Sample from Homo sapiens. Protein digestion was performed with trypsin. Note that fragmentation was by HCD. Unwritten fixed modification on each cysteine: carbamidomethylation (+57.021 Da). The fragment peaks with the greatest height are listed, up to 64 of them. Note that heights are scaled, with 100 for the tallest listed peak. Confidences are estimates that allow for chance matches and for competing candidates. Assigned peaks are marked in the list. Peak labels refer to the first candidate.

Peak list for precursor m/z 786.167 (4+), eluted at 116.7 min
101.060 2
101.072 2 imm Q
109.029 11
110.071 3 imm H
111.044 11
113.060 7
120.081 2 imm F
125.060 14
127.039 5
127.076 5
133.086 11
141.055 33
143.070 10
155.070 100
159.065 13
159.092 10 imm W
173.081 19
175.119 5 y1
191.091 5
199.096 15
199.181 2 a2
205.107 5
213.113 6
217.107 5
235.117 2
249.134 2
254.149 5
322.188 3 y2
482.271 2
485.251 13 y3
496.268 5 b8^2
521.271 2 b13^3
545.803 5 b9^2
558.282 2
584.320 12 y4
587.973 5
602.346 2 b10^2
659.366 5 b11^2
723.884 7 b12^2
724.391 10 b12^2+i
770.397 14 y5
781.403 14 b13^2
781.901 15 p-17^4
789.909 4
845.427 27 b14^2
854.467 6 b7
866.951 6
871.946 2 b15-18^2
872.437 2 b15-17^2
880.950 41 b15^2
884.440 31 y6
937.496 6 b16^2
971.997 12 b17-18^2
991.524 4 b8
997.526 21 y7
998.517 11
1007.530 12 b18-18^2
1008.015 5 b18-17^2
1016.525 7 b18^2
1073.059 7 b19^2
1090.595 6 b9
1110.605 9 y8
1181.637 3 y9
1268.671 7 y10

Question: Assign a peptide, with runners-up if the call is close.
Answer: LLRDENLHVLNEDQALSALINWVYFR [very strong, 99%]